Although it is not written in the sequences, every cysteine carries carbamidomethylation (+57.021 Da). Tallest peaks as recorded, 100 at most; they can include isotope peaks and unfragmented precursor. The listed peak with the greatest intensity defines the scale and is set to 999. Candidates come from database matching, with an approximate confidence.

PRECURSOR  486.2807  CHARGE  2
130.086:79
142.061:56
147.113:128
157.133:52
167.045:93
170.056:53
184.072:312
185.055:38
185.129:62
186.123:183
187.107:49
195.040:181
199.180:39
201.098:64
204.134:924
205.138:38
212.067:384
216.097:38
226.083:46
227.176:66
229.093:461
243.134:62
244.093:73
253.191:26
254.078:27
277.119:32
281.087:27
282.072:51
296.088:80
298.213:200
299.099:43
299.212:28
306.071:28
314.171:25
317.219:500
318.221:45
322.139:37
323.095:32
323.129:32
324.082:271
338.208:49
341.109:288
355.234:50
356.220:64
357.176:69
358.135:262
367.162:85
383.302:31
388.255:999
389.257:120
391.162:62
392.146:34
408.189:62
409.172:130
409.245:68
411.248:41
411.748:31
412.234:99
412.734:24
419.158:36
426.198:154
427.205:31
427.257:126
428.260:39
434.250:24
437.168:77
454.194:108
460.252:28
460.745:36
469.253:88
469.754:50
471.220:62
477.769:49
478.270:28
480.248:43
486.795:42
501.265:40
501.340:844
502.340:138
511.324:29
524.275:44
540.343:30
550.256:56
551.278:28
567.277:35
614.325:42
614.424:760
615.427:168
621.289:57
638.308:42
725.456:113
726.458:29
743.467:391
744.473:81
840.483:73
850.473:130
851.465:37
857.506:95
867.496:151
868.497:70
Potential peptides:
1) NNELIAIGK: 99%
Modifications: none; Monoisotopic mass: 970.5447 Da; Precursor mass error: +2.2 ppm; Intensity explained: 71%; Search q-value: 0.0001; Protein match: CCN family member 1 (Ccn1, P18406); Location: 191-199; Measured neutral mass: 970.547 Da; Order not shown by the fragments: none
Marked peaks:
147.113 y1 +K
204.134 y2 +G
317.219 y3 +I
388.255 y4 +A
501.340 y5 +I
614.424 y6 +L
743.467 y7 +E
857.506 y8 +N
229.093 b2 +NN
358.135 b3 +E
471.220 b4 +L
130.086 y1-NH3
186.123 y2-H2O
187.107 y2-NH3
725.456 y7-H2O
840.483 y8-NH3
212.067 b2-NH3
341.109 b3-NH3
454.194 b4-NH3
567.277 b5-NH3
201.098 a2
477.769 p-NH3++
157.133 int. IA-CO
185.129 int. IA
199.180 int. LI-CO
216.097 int. NE-CO
226.083 int. NE-H2O
227.176 int. LI
243.134 int. EL
244.093 int. NE
298.213 int. LIA
338.208 int. ELI-H2O
355.234 int. IAIG
356.220 int. ELI
357.176 int. NEL
427.257 int. ELIA
205.138 y2 iso1
318.221 y3 iso1
389.257 y4 iso1
428.260 int. ELIA iso1
478.270 p-NH3++ iso1
502.340 y5 iso1
615.427 y6 iso1
726.458 y7-H2O iso1
744.473 y7 iso1

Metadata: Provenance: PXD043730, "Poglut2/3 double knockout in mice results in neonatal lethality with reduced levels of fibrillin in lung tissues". Taxonomy: Mus musculus. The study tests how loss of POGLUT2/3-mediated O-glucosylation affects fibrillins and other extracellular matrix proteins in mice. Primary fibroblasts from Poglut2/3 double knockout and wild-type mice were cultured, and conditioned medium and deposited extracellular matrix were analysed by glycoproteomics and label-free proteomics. Proteins were proteolysed with trypsin. Spectra were acquired by HCD fragmentation; the instrument was Q Exactive.